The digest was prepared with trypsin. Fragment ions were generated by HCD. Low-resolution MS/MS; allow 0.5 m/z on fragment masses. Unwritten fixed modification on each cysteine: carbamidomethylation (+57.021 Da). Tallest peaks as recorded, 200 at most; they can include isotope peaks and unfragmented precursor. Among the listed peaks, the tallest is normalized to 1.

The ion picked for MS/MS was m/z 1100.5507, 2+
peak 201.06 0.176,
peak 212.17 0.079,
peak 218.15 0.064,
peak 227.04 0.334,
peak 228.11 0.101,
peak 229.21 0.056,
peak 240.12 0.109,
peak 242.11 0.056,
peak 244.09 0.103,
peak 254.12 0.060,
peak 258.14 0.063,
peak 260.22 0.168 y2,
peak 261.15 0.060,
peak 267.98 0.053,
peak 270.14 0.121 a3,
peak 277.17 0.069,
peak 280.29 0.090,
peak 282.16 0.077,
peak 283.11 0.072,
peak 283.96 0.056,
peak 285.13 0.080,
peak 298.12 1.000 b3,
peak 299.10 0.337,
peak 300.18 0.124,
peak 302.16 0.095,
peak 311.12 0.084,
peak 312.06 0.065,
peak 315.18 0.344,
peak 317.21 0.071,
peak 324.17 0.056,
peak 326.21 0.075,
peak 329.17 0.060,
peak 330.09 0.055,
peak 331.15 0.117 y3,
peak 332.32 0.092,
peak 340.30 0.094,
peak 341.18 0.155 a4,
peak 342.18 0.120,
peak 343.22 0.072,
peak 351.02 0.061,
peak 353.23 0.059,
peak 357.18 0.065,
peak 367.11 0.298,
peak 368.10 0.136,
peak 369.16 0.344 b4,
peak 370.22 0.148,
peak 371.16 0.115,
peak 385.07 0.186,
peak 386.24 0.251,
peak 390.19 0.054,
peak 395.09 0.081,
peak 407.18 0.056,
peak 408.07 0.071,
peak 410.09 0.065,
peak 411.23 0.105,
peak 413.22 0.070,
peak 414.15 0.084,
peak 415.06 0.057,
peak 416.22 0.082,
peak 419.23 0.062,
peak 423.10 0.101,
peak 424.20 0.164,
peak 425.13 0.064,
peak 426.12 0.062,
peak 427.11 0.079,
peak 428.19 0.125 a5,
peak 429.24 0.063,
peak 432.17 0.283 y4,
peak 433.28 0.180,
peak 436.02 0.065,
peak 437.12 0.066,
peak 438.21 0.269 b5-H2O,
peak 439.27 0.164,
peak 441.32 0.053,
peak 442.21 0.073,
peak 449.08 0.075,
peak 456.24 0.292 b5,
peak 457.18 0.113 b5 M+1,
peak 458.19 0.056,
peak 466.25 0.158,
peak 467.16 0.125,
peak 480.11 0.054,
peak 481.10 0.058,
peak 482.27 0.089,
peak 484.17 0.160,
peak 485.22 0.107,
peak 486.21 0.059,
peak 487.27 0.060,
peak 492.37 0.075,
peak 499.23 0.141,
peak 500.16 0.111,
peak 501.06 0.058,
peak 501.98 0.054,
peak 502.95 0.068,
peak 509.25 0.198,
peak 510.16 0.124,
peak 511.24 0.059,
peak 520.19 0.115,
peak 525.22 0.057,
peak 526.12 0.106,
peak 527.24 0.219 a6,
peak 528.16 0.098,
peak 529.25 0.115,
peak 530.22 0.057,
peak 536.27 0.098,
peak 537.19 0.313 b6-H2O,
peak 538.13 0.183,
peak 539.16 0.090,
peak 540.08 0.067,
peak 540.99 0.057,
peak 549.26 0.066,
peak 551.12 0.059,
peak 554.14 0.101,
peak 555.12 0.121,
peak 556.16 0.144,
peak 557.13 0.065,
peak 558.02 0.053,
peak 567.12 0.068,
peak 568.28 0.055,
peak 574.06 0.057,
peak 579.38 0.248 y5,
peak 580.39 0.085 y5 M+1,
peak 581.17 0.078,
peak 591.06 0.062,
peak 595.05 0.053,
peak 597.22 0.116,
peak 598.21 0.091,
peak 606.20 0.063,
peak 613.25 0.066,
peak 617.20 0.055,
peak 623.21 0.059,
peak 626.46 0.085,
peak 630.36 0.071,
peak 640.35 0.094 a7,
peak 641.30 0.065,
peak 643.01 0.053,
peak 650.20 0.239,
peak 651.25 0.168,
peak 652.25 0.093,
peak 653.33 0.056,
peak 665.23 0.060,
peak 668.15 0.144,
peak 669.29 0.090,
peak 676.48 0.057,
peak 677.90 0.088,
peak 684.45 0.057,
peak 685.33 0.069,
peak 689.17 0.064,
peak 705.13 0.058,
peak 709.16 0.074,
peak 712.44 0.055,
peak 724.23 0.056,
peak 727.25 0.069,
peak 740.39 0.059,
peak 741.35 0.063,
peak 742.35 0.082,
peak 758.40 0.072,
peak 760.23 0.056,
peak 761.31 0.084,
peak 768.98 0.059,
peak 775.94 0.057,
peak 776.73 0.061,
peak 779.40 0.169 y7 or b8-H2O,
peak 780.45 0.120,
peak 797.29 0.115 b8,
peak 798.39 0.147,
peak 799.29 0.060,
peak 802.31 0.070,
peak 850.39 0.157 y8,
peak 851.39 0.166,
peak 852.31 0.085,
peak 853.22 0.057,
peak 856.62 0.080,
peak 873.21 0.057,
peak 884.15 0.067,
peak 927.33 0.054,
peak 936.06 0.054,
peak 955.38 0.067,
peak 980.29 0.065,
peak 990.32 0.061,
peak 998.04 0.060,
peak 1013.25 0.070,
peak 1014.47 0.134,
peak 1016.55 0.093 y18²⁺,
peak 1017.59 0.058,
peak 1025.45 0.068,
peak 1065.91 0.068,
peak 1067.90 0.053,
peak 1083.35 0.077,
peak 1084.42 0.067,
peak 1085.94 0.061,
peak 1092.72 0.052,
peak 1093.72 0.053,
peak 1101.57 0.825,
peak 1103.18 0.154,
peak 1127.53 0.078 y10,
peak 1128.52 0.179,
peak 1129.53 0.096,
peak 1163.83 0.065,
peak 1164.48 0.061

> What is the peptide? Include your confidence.
APEASVLEFENYAEAFTALK
Probability correct: 99%

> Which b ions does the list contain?
b3, b4, b5 and b8.